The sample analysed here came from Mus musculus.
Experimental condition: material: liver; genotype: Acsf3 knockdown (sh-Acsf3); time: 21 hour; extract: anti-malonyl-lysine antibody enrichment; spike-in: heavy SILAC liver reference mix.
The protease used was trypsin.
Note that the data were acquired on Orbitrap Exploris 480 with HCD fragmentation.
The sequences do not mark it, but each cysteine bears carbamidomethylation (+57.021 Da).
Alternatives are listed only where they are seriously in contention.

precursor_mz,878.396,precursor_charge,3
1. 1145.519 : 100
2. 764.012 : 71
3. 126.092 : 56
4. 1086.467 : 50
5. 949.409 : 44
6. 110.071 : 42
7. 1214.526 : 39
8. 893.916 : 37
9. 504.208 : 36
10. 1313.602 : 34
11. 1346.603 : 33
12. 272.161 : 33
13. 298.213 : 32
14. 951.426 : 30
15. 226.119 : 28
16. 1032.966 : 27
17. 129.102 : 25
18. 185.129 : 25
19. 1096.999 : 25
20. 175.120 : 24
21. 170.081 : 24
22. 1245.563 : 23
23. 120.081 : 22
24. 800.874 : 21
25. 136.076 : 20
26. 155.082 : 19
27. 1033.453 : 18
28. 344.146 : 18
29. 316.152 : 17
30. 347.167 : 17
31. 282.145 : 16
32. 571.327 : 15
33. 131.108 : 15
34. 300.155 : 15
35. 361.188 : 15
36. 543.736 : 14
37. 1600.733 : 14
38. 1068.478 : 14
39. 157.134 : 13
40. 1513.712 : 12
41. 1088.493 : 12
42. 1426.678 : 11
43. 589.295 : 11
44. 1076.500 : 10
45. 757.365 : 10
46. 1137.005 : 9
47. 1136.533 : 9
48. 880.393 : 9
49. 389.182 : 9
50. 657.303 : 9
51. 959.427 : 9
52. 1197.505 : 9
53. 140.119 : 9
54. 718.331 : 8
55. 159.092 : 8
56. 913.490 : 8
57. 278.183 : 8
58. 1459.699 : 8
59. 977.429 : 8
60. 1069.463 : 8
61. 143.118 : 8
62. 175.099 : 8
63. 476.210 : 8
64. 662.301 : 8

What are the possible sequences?
K(+86.00)EPGAYDWSSIVQHACELEGDR (prob. 90%)

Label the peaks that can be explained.
175.12 is y1, 347.17 is y3, 476.21 is y4, 589.30 is y5, 718.33 is y6, 949.41 is y8, 1086.47 is y9, 543.74 is y9^2+, 1214.53 is y10, 1313.60 is y11, 657.30 is y11^2+, 1426.68 is y12, 1513.71 is y13, 757.37 is y13^2+, 1600.73 is y14, 800.87 is y14^2+, 893.92 is y15^2+, 951.43 is y16^2+, 1032.97 is y17^2+, 1068.48 is y18^2+, 1097.00 is y19^2+, 1145.52 is y20^2+, 764.01 is y20^3+, 344.15 is b2, 1197.51 is y10-NH3, 1088.49 is y19-NH3^2+, 1137.01 is y20-NH3^2+, 316.15 is a2, 155.08 is internal PG, 226.12 is internal PGA, 282.15 is internal LEG-H2O, 300.16 is internal LEG, 389.18 is internal PGAY, 504.21 is internal PGAYD, 110.07 is H immonium, 136.08 is Y immonium, 159.09 is W immonium